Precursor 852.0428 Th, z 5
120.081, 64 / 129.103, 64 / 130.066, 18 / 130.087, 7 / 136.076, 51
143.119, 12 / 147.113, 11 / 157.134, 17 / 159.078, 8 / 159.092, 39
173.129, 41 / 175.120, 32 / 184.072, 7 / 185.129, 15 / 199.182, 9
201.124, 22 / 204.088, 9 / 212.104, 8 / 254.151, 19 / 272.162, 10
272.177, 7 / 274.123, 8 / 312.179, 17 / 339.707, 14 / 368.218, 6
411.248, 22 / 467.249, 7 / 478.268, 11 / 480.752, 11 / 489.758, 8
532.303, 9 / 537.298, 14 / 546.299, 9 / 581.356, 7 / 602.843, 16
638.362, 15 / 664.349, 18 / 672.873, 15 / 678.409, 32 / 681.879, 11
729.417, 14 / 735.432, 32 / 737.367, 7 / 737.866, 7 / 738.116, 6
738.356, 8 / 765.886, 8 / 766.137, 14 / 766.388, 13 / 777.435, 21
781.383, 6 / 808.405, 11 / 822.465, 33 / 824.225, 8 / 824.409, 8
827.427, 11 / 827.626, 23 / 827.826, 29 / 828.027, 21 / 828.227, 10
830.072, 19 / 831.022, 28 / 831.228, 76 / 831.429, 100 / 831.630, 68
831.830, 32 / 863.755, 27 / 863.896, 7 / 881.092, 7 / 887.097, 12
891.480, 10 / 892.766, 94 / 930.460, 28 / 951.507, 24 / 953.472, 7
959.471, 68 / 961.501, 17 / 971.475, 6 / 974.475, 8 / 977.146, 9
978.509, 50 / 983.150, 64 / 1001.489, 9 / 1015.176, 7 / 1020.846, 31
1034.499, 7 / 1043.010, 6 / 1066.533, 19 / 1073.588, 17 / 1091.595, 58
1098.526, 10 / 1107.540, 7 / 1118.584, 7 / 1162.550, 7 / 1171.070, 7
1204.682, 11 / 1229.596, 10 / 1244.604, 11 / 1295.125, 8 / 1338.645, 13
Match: KYSVWIGGSILASLSTFQQMWISRQEYDESGPSIVHR (confidence 90%)
PTMs: none
Monoisotopic mass: 4255.1161 Da
Precursor mass error: +14.4 ppm
Share of listed intensity explained: 29%
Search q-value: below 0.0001
Protein: Actin-4 (S5MNQ2)
Residues: 337-373
Organism: Bombyx mori
Precursor neutral mass: 4255.178 Da
Assignments:
Imm-F	120.081
b10	1091.595
Imm-Y	136.076
b9	978.509
Imm-W	159.092
y1	175.120
y3	411.248
b6	777.435
int(LAS-18)	254.151
b5	664.349
b10-18	1073.588
y2	312.179
b11(2+)	602.843
b12(2+)	638.362
b13-18(2+)	672.873
b10-18(2+)	537.298
b14-18(2+)	729.417
y22-18(2+)	1338.645
b13(2+)	681.879
b4	478.268
b11	1204.682
b9-18(2+)	480.752
int(LAS)	272.162
b8	891.480
b10(2+)	546.299
b9(2+)	489.758

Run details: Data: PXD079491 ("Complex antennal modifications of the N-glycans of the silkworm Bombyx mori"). Source organism: Bombyx mori. Sample conditions: extract: HILIC glycopeptide enrichment, trypsin in-solution digest. The proteins were cleaved with trypsin. MS2 spectra: HCD, acquired on Q Exactive HF.